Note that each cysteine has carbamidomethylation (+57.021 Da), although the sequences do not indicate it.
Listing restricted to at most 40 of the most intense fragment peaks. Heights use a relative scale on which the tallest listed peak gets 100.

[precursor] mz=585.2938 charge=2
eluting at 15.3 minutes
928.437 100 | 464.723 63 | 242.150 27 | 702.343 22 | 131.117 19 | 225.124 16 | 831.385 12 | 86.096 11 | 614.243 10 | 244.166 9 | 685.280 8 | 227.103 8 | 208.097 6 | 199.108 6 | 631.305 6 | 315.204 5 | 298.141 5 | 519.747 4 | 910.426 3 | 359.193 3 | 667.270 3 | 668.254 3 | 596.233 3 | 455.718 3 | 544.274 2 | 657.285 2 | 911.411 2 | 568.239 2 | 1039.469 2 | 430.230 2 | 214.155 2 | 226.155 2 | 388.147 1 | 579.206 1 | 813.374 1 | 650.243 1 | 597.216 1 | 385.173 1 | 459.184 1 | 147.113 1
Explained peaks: {"147.113": "y1", "244.166": "y2", "315.204": "y3", "430.230": "y4", "544.274": "y5", "631.305": "y6", "702.343": "y7", "831.385": "y8", "928.437": "y9", "464.723": "y9 2+", "242.150": "b2", "226.155": "y2-H2O", "813.374": "y8-H2O", "910.426": "y9-H2O", "911.411": "y9-NH3", "455.718": "y9-H2O 2+", "1039.469": "y10-NH3", "519.747": "y10-H2O 2+", "225.124": "b2-NH3", "214.155": "a2", "199.108": "int. PE-CO", "227.103": "int. PE", "298.141": "int. PEA", "385.173": "int. PEAS", "388.147": "int. ASND", "614.243": "int. PEASND", "86.096": "imm. L/I"}
Ranked matches: {"LQPEASNDAPK": "99%"}
PTMs: none
Formula: C49H80N14O19
Monoisotopic mass: 1168.5724 Da
Intensity explained: 86%
Bond coverage: 9 of 10
Species: Pisum sativum

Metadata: Organism of origin: Lathyrus oleraceus. Proteins were digested with trypsin. Tandem mass spectra were obtained on Orbitrap Eclipse.